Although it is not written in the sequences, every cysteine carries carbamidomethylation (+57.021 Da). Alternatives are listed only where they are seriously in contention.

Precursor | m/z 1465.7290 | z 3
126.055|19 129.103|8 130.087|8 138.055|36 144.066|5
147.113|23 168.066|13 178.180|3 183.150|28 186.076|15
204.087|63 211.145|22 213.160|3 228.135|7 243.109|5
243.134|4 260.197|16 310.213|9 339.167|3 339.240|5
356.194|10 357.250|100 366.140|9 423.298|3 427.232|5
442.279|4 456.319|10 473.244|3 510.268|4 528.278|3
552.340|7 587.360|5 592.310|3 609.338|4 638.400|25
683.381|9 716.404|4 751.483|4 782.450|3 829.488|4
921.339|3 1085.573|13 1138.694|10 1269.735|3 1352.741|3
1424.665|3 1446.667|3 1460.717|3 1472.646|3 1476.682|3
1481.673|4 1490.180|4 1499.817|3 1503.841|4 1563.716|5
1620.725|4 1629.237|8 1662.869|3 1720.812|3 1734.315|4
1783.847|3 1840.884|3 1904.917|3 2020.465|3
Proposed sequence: LNQATVTSNRPGLFYGQCSEICGSNHSFMPIVLEMVPLK
ID confidence: 99%
Chemical formula: C192H304N52O58S4; Calculated monoisotopic mass: 4394.1320 Da; Precursor mass error: +7.5 ppm; Intensity explained: 62%; Order not fixed by the main ion series: L1-N2, V6-R10, P11-L13, F14-Y15, G16-H26, P30-I31
Peak assignments:
y3+	357.25
internal-PI-CO	183.15
y1+	147.11
internal-PI	211.15
y2+	260.20
b10+	1085.57
b3+	356.19
y4+	456.32
y10+	1138.69
internal-PIV	310.21
internal-PIVLEM	683.38
y1-H2O+	129.10
b29++	1629.24
y1-NH3+	130.09
internal-PIVLE	552.34
b2+	228.14
b4+	427.23
y3-H2O+	339.24
b28++	1563.72
y5+	587.36
internal-NQ	243.11
internal-EI	243.13
y7+	829.49
y6+	716.40
y13+	1503.84
b31++	1734.32
b27++	1490.18
b29-NH3++	1620.73
b5-H2O+	510.27
b6-H2O+	609.34
b27-NH3++	1481.67
b32++	1783.85
internal-PIVL	423.30
b13+	1352.74
b5+	528.28
y11+	1269.74
b34++	1904.92
b26++	1446.67
internal-IV	213.16
b3-NH3+	339.17
internal-VLEM	473.24
b15+	1662.87

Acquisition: Recorded for this sample: organism: Mus musculus; material: brain; treatment: untreated; extract: MAX glycopeptide enrichment. The sample was digested using trypsin. Acquisition details: instrument Orbitrap Fusion Lumos, fragmentation HCD.